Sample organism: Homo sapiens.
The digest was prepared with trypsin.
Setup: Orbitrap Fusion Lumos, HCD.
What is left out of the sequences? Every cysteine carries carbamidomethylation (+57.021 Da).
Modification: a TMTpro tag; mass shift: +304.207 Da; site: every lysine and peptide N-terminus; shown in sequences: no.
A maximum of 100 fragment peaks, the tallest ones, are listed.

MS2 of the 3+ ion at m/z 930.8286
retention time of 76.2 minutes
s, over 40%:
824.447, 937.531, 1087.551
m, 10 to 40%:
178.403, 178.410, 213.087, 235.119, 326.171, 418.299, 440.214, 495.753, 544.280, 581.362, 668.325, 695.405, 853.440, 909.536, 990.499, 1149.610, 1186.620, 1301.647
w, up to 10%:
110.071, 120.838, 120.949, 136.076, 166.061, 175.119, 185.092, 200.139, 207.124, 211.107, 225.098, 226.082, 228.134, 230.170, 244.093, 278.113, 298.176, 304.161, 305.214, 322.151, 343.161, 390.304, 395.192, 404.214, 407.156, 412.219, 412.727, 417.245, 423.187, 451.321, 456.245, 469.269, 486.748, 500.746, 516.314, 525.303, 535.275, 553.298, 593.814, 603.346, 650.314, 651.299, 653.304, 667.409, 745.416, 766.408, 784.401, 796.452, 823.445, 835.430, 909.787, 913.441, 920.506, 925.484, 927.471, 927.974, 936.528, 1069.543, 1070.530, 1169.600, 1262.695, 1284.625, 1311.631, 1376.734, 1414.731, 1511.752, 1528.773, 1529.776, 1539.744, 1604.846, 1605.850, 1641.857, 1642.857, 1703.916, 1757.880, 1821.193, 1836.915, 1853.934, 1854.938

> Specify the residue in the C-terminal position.
R, arginine.

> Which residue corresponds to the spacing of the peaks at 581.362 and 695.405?
Observed 114.043, residue mass 114.043, matched to asparagine (N).

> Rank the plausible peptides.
{"IYNEIPDINLDVPHSYSVLER": "confident, 99%"}

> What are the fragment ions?
immonium H (110.071); immonium Y (136.076); y1 (175.119); internal PD-28 (185.092); internal IN-28 (200.139); internal PH-28 (207.124); internal PD (213.087); internal HS (225.098); internal NE-18 (226.082); internal IN (228.134); internal PH (235.119); internal NE (244.093); internal YN (278.113); y2 (304.161); whole tag (305.214); internal PHS (322.151); internal IPD (326.171); internal DIN (343.161); a1 (390.304); internal YNE (407.156); y3 (417.245); b1 (418.299); internal PDIN (440.214); internal DINL (456.245); y8-18^2+ (486.748); y8^2+ (495.753); y4 (516.314); y9-18^2+ (535.275); y9^2+ (544.280); internal PDINL (553.298); b2 (581.362); y10^2+ (593.814); y5 (603.346); a3 (667.409); internal PDINLD (668.325); b3 (695.405); y6 (766.408); a4 (796.452); b4 (824.447); y7-18 (835.430); y7 (853.440); a5 (909.536); b5-17 (920.506); y16^2+ (927.471); y16^2+ M+1 (927.974); b5 (937.531); y8 (990.499); y9-18 (1069.543); y9-17 (1070.530); y9 (1087.551); b7 (1149.610); y10-17 (1169.600); y10 (1186.620); b8 (1262.695); y11-17 (1284.625); y11 (1301.647); b9 (1376.734); y12 (1414.731); y13-17 (1511.752); y13 (1528.773); y13 M+1 (1529.776); b11 (1604.846); b11 M+1 (1605.850); y14 (1641.857); y14 M+1 (1642.857); b12 (1703.916); y16-17 (1836.915); y16 (1853.934); y16 M+1 (1854.938)

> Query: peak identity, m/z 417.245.
That's y3 at m/z 417.245, in other words the last 3 residues (LER), charge 1+.

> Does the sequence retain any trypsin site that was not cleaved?
No.

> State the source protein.
Programmed cell death protein 4 (PDCD4, Q53EL6), residues 408 to 428.

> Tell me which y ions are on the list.
y1, y2, y3, y4, y5, y6, y7, y8, y9, y10, y11, y12, y13, y14 and y16.